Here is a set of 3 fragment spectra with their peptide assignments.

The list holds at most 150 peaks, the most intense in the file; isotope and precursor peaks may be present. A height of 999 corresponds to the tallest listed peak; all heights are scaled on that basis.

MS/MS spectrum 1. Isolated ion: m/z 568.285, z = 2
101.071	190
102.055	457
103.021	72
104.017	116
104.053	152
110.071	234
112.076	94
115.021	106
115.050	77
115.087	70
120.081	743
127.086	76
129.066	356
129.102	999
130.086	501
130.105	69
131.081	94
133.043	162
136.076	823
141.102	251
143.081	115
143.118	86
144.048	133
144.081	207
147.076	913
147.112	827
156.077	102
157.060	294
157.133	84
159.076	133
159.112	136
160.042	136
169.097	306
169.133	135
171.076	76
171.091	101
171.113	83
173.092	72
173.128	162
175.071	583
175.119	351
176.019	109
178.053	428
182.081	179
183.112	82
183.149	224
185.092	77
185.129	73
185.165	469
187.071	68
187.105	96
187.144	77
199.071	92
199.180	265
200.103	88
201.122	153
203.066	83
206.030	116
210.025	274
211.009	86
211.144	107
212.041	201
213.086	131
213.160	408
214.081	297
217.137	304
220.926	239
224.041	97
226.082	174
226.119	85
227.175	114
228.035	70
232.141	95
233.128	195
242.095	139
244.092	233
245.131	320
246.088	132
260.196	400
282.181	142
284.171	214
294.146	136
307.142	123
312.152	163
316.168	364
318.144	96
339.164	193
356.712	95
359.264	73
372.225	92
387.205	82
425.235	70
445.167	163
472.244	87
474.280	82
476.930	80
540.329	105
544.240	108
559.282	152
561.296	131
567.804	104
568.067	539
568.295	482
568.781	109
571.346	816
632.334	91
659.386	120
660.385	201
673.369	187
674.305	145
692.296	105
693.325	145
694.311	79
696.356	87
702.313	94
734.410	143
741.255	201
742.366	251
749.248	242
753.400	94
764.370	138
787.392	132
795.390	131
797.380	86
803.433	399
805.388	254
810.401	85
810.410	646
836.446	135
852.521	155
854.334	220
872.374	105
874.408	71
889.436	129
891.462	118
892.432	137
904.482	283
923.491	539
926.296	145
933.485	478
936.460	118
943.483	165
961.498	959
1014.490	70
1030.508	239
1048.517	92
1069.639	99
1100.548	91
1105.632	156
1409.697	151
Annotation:
mz,ion
147.11,y1+
260.20,y2+
359.26,y3+
571.35,y5+
734.41,y6+
803.43,y7+
904.48,y8+
961.50,y9+
1048.52,y10+
175.07,b2+
129.10,y1-H2O+
130.09,y1-NH3+
943.48,y9-H2O+
472.24,y9-H2O++
1030.51,y10-H2O+
157.06,b2-H2O+
214.08,b3-H2O+
147.08,a2+
559.28,precursor-H2O++
136.08,imm. Y
130.11,y1-H2O+ isotope
Peptide: SSGTS[Dehydrated]YPDVLK (high)

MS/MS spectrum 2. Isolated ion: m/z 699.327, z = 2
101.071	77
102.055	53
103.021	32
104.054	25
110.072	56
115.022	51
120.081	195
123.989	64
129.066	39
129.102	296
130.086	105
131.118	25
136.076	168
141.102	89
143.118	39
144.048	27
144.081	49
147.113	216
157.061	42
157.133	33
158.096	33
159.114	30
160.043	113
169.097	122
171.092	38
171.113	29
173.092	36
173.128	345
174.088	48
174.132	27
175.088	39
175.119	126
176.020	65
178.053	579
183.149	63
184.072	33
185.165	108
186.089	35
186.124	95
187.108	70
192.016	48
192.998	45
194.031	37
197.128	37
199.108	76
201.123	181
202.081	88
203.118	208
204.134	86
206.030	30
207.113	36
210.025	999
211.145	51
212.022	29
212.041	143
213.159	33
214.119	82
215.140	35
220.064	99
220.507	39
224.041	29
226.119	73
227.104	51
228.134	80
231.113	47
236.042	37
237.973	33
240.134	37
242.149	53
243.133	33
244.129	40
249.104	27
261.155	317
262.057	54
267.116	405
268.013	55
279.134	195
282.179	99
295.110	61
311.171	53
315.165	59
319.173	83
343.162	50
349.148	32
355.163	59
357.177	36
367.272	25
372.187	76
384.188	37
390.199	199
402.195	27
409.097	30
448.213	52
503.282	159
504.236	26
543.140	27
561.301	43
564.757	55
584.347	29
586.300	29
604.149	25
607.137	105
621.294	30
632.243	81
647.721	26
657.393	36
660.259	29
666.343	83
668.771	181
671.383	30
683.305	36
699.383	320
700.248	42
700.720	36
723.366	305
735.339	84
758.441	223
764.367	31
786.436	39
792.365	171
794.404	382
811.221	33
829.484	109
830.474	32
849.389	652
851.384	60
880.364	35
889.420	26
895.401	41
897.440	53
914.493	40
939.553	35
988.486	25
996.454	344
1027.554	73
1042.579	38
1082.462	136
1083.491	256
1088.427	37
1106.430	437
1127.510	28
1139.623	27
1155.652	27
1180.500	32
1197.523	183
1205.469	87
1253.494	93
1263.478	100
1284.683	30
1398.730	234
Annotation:
mz,ion
175.12,y1+
319.17,y3+
448.21,y4+
561.30,y5+
735.34,y6+
792.37,y7+
849.39,y8+
996.45,y9+
1083.49,y10+
1197.52,y11+
201.12,b2+
315.17,b3+
402.20,b4+
1180.50,y11-NH3+
384.19,b4-H2O+
173.13,a2+
349.15,int(NSF)
102.06,imm. E
120.08,imm. F
174.13,a2+ isotope
Peptide: SLNSFGGC[Propionamide]LEGSR (high)

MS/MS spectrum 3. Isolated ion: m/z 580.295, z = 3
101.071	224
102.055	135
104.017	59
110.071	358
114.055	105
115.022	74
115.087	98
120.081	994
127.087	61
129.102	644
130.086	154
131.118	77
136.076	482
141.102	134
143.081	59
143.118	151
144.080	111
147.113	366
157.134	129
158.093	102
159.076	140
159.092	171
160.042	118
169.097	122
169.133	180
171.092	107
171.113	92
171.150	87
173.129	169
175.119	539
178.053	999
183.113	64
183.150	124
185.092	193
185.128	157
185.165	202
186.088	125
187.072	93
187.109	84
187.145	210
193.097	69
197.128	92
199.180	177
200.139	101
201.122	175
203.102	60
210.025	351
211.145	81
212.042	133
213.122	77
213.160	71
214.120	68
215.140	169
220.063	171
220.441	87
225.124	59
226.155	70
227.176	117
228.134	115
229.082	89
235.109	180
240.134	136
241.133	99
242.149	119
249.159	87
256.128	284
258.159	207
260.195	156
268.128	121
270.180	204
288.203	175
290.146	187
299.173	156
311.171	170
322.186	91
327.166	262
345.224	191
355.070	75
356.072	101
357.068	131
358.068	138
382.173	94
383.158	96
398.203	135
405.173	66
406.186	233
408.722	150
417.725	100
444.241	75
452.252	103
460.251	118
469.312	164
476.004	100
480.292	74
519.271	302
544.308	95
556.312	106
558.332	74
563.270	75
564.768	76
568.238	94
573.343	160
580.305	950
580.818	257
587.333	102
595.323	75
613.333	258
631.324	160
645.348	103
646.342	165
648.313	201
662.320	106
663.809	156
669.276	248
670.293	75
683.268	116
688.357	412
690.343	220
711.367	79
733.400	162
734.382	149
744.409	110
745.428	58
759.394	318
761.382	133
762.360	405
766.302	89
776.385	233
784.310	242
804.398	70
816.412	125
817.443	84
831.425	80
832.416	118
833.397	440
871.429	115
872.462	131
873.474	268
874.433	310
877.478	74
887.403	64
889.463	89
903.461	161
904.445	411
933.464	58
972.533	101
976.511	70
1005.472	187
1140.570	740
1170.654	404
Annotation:
mz,ion
175.12,y1+
406.19,y3+
519.27,y4+
648.31,y5+
762.36,y6+
833.40,y7+
904.45,y8+
1005.47,y9+
733.40,b6+
417.73,b7++
976.51,b9+
158.09,y1-NH3+
887.40,y8-NH3+
127.09,b2-NH3++
408.72,b7-H2O++
444.24,b8-H2O++
101.07,imm. Q
102.06,imm. E
120.08,imm. F
Peptide: RLSTQFTAANELAC[Carbamidomethyl]R as its M+1 isotope (very high)

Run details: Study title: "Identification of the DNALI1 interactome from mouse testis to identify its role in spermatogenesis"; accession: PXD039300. Sample species: Mus musculus. Anti-DNALI1 immunoprecipitation from mouse testis was analysed by LC-MS/MS to identify DNALI1-interacting proteins during spermatogenesis. Testis from Dnali1 knockout mice served as the negative control for the wild-type pull-down. Cleaved with trypsin. The software merged each recognised isotope cluster into one peak at charge 1.